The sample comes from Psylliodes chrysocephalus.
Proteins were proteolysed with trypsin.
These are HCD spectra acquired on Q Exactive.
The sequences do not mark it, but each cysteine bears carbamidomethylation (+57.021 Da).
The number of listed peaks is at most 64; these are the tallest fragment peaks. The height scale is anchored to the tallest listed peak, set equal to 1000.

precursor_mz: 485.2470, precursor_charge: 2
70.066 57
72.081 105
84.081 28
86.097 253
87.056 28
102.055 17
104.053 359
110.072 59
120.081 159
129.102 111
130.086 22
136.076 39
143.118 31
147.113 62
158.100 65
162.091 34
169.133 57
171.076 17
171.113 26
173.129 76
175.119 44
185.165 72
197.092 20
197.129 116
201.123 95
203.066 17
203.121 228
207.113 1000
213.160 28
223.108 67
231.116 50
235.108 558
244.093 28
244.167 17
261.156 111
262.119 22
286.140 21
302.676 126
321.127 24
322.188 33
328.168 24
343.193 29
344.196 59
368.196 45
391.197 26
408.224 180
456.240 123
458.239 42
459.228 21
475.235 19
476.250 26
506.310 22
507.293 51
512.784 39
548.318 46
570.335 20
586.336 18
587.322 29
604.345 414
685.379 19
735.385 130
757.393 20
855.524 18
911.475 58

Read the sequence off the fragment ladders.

Converting the precursor at m/z 485.2470 (2+) to neutral mass gives 968.479 Da.

y ladder as read from the C-terminus, with water plus a proton (19.018) as the base:
y1 147.113: +128.095 = K
y2 261.156: +114.043 = N
y3 408.224: +147.068 = F
y4 507.293: +99.069 = V
y5 604.345: +97.052 = P
y6 735.385: +131.040 = M
From the last y ion to the whole peptide (MH+): 234.10 = a gap, perhaps A + Y, or F + S, or H + P

Together the steps give <gap 234.10>MPVFNK, with each open stretch written as its mass.

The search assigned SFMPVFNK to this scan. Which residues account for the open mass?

- SF: calculated 234.100, observed 234.10
Whole peptide: calculated 968.479 Da, measured 968.479.

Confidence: 99%
Assigned peaks:
70.066	Imm-P
72.081	Imm-V
84.081	Imm-K-NH3
87.056	Imm-N
104.053	Imm-M
120.081	Imm-F
129.102	y1-H2O
130.086	y1-NH3
147.113	y1
169.133	PV-CO internal
197.129	PV internal
207.113	a2
235.108	b2
261.156	y2
262.119	FN internal
302.676	y5^2
328.168	MPV internal
344.196	PVF internal
368.196	y6^2
391.197	y3-NH3
408.224	y3
458.239	PVFN internal
475.235	FMPV internal
507.293	y4
587.322	y5-NH3
604.345	y5
735.385	y6